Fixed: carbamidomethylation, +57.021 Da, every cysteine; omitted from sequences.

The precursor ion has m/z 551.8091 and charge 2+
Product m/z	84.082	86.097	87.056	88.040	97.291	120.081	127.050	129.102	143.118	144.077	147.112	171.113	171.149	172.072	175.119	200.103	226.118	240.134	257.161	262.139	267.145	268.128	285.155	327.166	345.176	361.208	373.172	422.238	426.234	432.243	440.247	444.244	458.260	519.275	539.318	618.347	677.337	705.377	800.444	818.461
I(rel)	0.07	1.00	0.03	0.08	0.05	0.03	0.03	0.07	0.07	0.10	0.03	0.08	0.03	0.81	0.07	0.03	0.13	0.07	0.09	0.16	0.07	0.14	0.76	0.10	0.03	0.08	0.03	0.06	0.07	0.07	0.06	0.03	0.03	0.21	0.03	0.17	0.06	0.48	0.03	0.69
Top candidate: NGILSVSAVDK
Confidence: confident, 99%
Also possible: n/a
Molecular formula: C47H83N13O17; Theoretical neutral mass: 1101.6030 Da; Precursor mass error: +0.6 ppm; Share of listed intensity explained: 86%; Bond coverage: 9 of 10; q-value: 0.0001; Species: Toxoplasma gondii
Peak identities: immonium K-NH3 (84.082), immonium L/I (86.097), a(1) (87.056), immonium D (88.040), y(1)-H2O (129.102), internal GI-CO (143.118), a(2) (144.077), y(1) (147.112), internal GI (171.113), b(2) (172.072), a(3) (257.161), y(2) (262.139), b(3)-H2O (267.145), b(3)-NH3 (268.128), b(3) (285.155), internal SVSA (345.176), y(3) (361.208), internal SAVD (373.172), y(4) (432.243), y(5) (519.275), y(6) (618.347), y(7) (705.377), y(8)-H2O (800.444), y(8) (818.461)

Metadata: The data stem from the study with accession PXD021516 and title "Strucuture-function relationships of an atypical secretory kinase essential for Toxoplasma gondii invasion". The sample is from Toxoplasma gondii GT1. The protease here was trypsin. The mass spectrometer was Q Exactive Plus.